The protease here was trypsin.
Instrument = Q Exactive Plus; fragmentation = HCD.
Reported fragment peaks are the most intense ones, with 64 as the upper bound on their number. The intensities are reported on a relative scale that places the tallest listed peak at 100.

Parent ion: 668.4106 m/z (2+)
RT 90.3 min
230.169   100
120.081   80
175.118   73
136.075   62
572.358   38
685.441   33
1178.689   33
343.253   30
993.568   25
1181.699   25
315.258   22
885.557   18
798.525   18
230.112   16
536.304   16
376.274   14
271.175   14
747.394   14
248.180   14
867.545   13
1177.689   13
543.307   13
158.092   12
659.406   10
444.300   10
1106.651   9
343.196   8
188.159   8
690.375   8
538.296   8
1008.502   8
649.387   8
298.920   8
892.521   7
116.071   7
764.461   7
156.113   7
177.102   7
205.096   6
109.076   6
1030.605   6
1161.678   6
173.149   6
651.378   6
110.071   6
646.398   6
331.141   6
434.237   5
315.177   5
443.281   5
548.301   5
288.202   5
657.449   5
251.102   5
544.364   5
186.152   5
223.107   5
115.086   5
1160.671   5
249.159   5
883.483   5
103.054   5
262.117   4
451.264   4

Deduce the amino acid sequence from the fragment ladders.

Since the precursor at m/z 668.4106 has charge 2+, its neutral mass is 1334.807 Da.

The y-ion series, read from the C-terminus, with a start of 19.018 (water plus a proton):
y1 175.118: +156.100 = R
y2 288.202: +113.084 = L/I
y3 451.264: +163.062 = Y
y4 538.296: +87.032 = S
y5 651.378: +113.082 = L/I
y6 764.461: +113.083 = L/I
y7 892.521: +128.060 = Q
y8 993.568: +101.047 = T
From the final y ion to the whole peptide (MH+): 342.25 = L/I with the terminal +229.16

b-ion series, N-terminus onward, starting at 1.007 (a proton):
b1 343.253: +342.246 = L/I with the terminal +229.16
b2 444.300: +101.047 = T
b3 572.358: +128.058 = Q
b4 685.441: +113.083 = L/I
b5 798.525: +113.084 = L/I
b6 885.557: +87.032 = S
Whole peptide (MH+, less water) minus the last b ion: 432.25 = an unassigned stretch

It matches [+229.1629]-LTQILSYLR, which is 1334.812 Da by calculation. The mass differences alone cannot distinguish L from I.

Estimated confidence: 0.99
What each peak is:
- 136.075: Y immonium
- 158.092: y1-NH3
- 175.118: y1
- 223.107: internal-SY-CO
- 230.112: internal-TQ
- 230.169: cleaved tag
- 251.102: internal-SY
- 271.175: y2-NH3
- 288.202: y2
- 315.258: a1
- 343.196: internal-TQI
- 343.253: b1
- 434.237: y3-NH3
- 444.300: b2
- 451.264: y3
- 538.296: y4
- 544.364: a3
- 572.358: b3
- 651.378: y5
- 657.449: a4
- 659.406: parent-H2O++
- 685.441: b4
- 764.461: y6
- 798.525: b5
- 867.545: b6-H2O
- 885.557: b6
- 892.521: y7
- 993.568: y8
- 1030.605: b7-H2O